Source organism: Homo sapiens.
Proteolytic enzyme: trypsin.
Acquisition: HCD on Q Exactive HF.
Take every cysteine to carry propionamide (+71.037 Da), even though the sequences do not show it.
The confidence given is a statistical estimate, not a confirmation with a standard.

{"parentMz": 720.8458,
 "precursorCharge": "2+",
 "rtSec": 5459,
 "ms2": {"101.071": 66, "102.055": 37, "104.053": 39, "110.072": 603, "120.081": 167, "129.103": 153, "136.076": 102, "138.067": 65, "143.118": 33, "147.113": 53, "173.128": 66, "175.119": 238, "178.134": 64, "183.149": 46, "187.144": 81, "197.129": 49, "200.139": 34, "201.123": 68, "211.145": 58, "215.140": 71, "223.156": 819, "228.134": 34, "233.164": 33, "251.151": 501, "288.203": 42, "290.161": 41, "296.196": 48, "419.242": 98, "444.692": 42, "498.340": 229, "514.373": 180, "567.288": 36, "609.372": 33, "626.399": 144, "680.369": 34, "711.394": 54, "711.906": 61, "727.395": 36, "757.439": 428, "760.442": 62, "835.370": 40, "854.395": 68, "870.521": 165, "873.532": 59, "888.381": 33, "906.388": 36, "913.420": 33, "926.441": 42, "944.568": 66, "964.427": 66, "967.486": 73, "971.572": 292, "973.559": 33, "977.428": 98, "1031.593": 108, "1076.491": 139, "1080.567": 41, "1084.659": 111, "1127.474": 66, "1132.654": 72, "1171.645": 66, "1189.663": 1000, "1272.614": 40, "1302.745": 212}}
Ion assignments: 175.12 is y1+ +R | 419.24 is y3+ +PF | 835.37 is y6+ +DWD | 964.43 is y7+ +E | 1127.47 is y8+ +Y | 201.12 is b2+ +LS | 296.20 is b3-H2O+ | 173.13 is a2+ | 102.06 is imm E | 120.08 is imm F | 136.08 is imm Y
Top hit: LSIYEDWDPFR [good, 90%]
Modified residues: none | Chemical formula: C68H93N15O20 | Calculated mass: 1439.6721 Da | Intensity explained: 12% | Bonds covered: 6 of 10 | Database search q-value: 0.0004 | Protein: Rho guanine nucleotide exchange factor TIAM1 (TIAM1, Q13009) | Position in protein: 1320-1330 | Precursor neutral mass: 1439.677 Da